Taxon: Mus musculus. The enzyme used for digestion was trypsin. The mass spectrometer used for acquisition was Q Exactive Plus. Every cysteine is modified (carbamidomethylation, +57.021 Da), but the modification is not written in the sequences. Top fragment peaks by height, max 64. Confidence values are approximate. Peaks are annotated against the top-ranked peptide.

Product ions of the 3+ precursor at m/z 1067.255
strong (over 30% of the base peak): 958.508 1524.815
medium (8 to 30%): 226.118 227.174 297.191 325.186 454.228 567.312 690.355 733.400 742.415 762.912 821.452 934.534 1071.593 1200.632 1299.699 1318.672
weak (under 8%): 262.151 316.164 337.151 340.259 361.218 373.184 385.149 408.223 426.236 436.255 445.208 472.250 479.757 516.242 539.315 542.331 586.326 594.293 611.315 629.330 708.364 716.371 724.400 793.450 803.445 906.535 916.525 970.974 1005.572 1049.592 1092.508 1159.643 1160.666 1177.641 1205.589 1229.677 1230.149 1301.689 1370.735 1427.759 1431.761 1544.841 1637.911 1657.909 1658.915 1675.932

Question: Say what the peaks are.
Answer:
ion	m/z
y2	262.151
y3	361.218
y6	733.400
y8	958.508
y8^2	479.757
y9	1071.593
y10	1200.632
y11	1299.699
y12	1370.735
y13	1427.759
y14	1524.815
y14^2	762.912
y15	1637.911
y25^2	1229.677
b2	227.174
b3	340.259
b4	542.331
b6	742.415
b9	1049.592
b11	1177.641
b17	1675.932
y6-17	716.371
b6-18	724.400
b7-18	821.452
b11-18	1159.643
b15-18	1431.761
b16-18	1544.841
b17-18	1657.909
PQ internal	226.118
LW[Oxidation] internal	316.164
PGAV internal	325.186
PQF internal	373.184
LPQP internal	436.255
LW[Oxidation]E internal	445.208
PGAVE internal	454.228
LW[Oxidation]EA internal	516.242
PGAVEL internal	567.312
b17-18 iso1	1658.915

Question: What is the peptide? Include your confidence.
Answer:
1. LILW[Oxidation]EAPPLGAGGGTLLPGAVELPQPQFVSR | 0.90